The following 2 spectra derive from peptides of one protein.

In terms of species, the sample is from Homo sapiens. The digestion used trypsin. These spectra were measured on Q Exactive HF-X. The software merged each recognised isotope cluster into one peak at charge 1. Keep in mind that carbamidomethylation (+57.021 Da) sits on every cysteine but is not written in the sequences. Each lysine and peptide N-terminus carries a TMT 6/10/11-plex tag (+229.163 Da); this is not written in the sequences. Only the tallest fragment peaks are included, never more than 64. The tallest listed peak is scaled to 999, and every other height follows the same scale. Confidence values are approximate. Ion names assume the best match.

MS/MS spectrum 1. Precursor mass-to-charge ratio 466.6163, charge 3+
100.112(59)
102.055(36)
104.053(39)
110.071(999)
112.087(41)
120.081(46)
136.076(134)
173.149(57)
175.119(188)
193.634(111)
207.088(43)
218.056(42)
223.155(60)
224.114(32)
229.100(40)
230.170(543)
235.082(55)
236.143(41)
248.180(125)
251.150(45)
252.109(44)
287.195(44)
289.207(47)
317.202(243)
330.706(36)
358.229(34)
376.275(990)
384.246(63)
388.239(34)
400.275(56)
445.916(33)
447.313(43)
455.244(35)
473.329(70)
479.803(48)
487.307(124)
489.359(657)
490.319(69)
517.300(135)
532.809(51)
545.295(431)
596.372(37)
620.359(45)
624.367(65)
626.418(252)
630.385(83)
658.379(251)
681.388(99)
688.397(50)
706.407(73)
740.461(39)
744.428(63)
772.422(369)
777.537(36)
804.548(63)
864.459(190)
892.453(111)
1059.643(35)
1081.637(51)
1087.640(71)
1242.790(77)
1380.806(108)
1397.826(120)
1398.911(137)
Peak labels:
- 376.275: y1
- 489.359: y2
- 626.418: y3
- 740.461: y4
- 1081.637: y7
- 317.202: b1
- 545.295: b3
- 658.379: b4
- 772.422: b5
- 455.244: b6 2+
- 532.809: y7-NH3 2+
- 892.453: b6-NH3
- 289.207: a1
- 517.300: a3
- 630.385: a4
- 744.428: a5
- 1397.826: precursor
- 223.155: internal HL-CO
- 224.114: internal NH-CO
- 229.100: internal PM
- 251.150: internal HL
- 252.109: internal NH
- 104.053: imm M
- 110.071: imm H
- 230.170: cleaved tag
Candidates, best first:
- SPMLNHLK (99%)

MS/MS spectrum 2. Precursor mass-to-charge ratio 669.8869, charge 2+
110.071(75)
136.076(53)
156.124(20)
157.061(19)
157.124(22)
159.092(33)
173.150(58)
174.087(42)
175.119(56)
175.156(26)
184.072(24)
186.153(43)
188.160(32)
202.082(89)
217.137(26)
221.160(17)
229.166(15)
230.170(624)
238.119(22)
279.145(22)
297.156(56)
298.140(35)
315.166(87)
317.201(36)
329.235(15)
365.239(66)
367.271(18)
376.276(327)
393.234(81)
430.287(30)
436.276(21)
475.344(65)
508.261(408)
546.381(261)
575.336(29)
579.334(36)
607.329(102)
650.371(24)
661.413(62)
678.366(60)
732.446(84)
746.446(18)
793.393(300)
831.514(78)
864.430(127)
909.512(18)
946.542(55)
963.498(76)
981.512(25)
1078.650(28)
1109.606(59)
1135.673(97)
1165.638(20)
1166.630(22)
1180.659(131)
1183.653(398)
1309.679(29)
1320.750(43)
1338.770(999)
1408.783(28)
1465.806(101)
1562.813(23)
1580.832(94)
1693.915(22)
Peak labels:
- 376.276: y1
- 475.344: y2
- 546.381: y3
- 661.413: y4
- 732.446: y5
- 831.514: y6
- 946.542: y7
- 393.234: b1
- 508.261: b2
- 607.329: b3
- 678.366: b4
- 793.393: b5
- 864.430: b6
- 963.498: b7
- 365.239: a1
- 579.334: a3
- 650.371: a4
- 1338.770: precursor
- 136.076: imm Y
- 230.170: cleaved tag
Candidates, best first:
- YDVADAVK (99%)

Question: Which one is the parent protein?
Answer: Collagen alpha-5(VI) chain (COL6A5, A8TX70).